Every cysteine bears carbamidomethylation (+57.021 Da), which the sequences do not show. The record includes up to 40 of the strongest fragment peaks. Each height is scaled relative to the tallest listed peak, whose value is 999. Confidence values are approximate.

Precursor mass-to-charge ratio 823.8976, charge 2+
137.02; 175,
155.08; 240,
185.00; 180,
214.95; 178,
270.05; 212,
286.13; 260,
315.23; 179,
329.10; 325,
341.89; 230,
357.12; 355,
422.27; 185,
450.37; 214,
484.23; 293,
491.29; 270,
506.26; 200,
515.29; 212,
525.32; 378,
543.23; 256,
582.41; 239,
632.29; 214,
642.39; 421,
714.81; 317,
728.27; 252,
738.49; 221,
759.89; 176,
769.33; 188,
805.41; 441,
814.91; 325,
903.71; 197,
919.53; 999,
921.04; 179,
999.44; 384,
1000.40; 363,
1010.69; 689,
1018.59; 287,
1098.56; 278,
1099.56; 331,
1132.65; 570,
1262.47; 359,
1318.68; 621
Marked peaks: y1 155.08, y5 543.23, y6 642.39, y7 805.41, y8 919.53, y9 1018.59, y10 1132.65, y11 1318.68, b3 329.10, b4 515.29, b6 728.27, y1-H2O 137.02, y5-H2O 525.32, parent-H2O 2+ 814.91
Rank 1: AEQWNVNYVETSAK[Label:13C(6)15N(2)]
P(correct): 99%
PTMs: a heavy SILAC label on K14 | Calculated mass: 1645.7827 Da | Precursor error: -1.3 ppm | Explained intensity: 44% | Bonds covered: 8 of 13 | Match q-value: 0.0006 | From protein: Ras-related protein Ral-A (RALA, P11233) | Position in protein: 146-159 | Taxon: Homo sapiens

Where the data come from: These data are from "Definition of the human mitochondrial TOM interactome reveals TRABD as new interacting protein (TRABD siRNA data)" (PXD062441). The sample derives from Homo sapiens. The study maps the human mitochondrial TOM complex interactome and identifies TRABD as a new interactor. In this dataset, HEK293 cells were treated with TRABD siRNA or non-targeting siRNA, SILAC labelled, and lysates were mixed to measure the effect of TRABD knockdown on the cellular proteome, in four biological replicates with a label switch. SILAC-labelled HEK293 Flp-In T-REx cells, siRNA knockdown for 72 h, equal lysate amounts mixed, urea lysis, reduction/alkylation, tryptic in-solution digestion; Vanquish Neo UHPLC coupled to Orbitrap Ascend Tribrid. Conditions of this sample: strain: HEK293 Flp-In T-REx; material: whole cell lysate; medium: SILAC DMEM high glucose with 10% dialyzed FBS; time: 72 h after siRNA transfection; silac mix: TRABD siRNA versus non-targeting siRNA. Digestion was done with trypsin. The mass spectrometer used was Orbitrap Ascend, with HCD as the fragmentation method. MS2 resolution: low (0.5 m/z tolerance).